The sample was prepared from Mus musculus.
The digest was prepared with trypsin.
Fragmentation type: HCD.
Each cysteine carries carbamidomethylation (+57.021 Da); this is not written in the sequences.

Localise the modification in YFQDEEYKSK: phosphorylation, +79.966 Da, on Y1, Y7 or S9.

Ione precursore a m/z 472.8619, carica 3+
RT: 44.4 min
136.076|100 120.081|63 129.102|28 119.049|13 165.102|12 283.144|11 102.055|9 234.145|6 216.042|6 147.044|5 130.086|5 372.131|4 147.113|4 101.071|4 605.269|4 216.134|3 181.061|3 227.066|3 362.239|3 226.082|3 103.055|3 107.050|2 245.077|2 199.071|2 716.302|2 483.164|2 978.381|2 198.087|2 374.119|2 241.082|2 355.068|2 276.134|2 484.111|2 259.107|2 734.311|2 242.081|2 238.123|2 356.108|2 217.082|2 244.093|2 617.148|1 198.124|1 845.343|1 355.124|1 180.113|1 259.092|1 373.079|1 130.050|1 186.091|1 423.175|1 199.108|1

The evidence from y2 at 234.145 and y3 at 362.239 fits Y7 and not S9. It is Y7, and not Y1, that fits y4 at 605.269, y5 at 734.311 and y7 at 978.381. Result: site Y7, YFQDEEY[Phospho]KSK.

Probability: 99%
Peaks accounted for: 101.071 imm. Q, 102.055 imm. E, 120.081 imm. F, 129.102 y1-18, 130.086 y1-17, 136.076 imm. Y, 147.113 y1, 216.042 imm. Y(ph), 216.134 y2-18, 217.082 internal DE-28, 227.066 internal DE-18, 234.145 y2, 241.082 internal EE-18, 244.093 internal QD, 245.077 internal DE, 259.092 internal EE, 276.134 internal FQ, 283.144 a2, 355.068 internal EY[Phospho]-18, 356.108 internal DEE-18, 362.239 y3, 372.131 internal Y[Phospho]K, 373.079 internal EY[Phospho], 374.119 internal DEE, 423.175 y6-18^2, 605.269 y4, 617.148 internal DEEY[Phospho], 716.302 y5-18, 734.311 y5, 845.343 y6-18, 978.381 y7